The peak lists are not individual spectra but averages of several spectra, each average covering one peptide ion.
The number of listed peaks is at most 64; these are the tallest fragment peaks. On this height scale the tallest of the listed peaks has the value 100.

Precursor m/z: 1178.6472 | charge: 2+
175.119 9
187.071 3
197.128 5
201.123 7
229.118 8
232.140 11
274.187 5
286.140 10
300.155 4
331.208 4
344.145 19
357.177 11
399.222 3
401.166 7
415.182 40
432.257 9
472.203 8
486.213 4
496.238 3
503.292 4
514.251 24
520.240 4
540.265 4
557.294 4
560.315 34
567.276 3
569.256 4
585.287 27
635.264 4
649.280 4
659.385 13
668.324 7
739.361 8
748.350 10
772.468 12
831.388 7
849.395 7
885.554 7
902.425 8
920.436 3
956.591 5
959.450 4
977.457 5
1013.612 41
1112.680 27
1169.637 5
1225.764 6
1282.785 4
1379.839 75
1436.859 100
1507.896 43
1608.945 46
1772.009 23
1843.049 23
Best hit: DIDAVAYTAGPGLVGALLVGATVGR
How sure: 0.99
PTMs: none
Formula: C105H174N28O33
Backbone bonds with an ion: 23 of 24
Order not fixed by the main ion series: D1-I2
Assignments: 175.12 y1, 232.14 y2, 331.21 y3, 432.26 y4, 503.29 y5, 560.32 y6, 659.39 y7, 772.47 y8, 885.55 y9, 956.59 y10, 1013.61 y11, 1112.68 y12, 1225.76 y13, 1282.79 y14, 1379.84 y15, 1436.86 y16, 1507.90 y17, 1608.95 y18, 1772.01 y19, 1843.05 y20, 229.12 b2, 344.15 b3, 415.18 b4, 514.25 b5, 585.29 b6, 748.35 b7, 849.40 b8, 920.44 b9, 977.46 b10, 496.24 b5-H2O, 567.28 b6-H2O, 831.39 b8-H2O, 902.43 b9-H2O, 959.45 b10-H2O, 201.12 a2, 557.29 a6, 1169.64 precursor-H2O^2, 187.07 int(DA), 286.14 int(DAV), 300.16 int(IDA), 357.18 int(DAVA), 399.22 int(IDAV)

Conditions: The sample derives from Escherichia coli. Fragmentation by HCD.